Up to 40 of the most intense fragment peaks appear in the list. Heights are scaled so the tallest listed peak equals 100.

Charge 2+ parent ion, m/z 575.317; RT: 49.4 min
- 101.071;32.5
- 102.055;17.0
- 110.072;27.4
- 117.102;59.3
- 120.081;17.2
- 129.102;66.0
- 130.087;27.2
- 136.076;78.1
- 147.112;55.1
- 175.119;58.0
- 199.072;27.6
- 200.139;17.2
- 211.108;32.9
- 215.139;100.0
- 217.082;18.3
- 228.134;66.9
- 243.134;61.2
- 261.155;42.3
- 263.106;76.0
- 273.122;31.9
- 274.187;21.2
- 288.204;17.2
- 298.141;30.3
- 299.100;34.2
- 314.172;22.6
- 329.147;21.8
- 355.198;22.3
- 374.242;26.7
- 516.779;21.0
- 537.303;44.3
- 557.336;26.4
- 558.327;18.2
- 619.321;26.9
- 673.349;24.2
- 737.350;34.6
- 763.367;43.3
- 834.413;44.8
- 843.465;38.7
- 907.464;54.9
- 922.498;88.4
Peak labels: y1 147.112 | y2 261.155 | y3 374.242 | y4 537.303 | y8 922.498 | b2 228.134 | y1-H2O 129.102 | y1-NH3 130.087 | y9-H2O++ 516.779 | b2-NH3 211.108 | b3-NH3 298.141 | a2 200.139 | internal QSG 273.122 | imm Q 101.071 | imm Y 136.076
Best hit: VQSGQIYINK (almost certain)
Matched intensity: 42%
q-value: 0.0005
Residues whose order the peaks leave open: V1-Q2, S3-I6

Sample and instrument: Proteins were cut into peptides with trypsin. Precursors were fragmented using HCD.